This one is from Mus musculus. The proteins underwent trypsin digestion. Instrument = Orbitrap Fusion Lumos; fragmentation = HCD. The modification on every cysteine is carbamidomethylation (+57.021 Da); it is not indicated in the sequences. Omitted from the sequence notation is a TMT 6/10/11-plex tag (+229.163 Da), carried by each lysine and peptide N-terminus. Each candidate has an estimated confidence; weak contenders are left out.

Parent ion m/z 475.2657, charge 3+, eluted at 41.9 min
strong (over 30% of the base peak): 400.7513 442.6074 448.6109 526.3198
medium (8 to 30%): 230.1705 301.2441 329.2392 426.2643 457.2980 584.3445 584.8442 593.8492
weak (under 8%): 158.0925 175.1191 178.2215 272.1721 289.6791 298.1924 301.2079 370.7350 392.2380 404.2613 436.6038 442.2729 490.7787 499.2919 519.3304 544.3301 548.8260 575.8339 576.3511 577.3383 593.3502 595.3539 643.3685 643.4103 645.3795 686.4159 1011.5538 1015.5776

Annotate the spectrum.
  175.12 y1 +R
  400.75 y6^2+
  329.24 b1 +V
  457.30 b2 +Q
  158.09 y1-NH3
  686.42 y5-NH3
  392.24 y6-NH3^2+
  499.29 y8-H3PO4^2+
  526.32 b3-H3PO4
  519.33 b6-H3PO4^2+
  576.35 b8-H3PO4^2+
  301.24 a1
  442.61 prec-H3PO4^3+
  230.17 cleaved tag

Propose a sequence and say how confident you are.
- VQS[Phospho]PGKGGR: very high, 99%